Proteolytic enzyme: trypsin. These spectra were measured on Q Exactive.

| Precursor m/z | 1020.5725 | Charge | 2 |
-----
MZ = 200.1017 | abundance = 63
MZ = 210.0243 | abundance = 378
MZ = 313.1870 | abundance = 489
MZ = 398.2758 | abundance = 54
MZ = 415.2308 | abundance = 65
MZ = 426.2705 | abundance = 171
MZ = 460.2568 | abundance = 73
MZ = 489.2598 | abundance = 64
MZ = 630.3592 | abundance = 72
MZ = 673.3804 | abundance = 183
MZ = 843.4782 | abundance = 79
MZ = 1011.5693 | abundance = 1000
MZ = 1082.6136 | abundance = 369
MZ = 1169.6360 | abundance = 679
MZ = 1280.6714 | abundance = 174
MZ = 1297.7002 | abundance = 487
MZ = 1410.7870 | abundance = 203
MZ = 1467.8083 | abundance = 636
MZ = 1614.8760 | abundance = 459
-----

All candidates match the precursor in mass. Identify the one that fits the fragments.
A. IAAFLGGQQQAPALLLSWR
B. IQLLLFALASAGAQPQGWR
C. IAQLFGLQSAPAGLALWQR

Answer: C
Ion types: b and y; matched: 3 for A, 0 for B and 13 for C.

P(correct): 99%
Fragment matches: 200.1017 AQ internal; 313.1870 b3; 398.2758 a4; 426.2705 b4; 460.2568 AQLF internal; 489.2598 y3; 630.3592 b6; 673.3804 y5; 843.4782 y7; 1011.5693 y9; 1082.6136 y10; 1169.6360 y11; 1280.6714 y12-NH3; 1297.7002 y12; 1410.7870 y13; 1467.8083 y14; 1614.8760 y15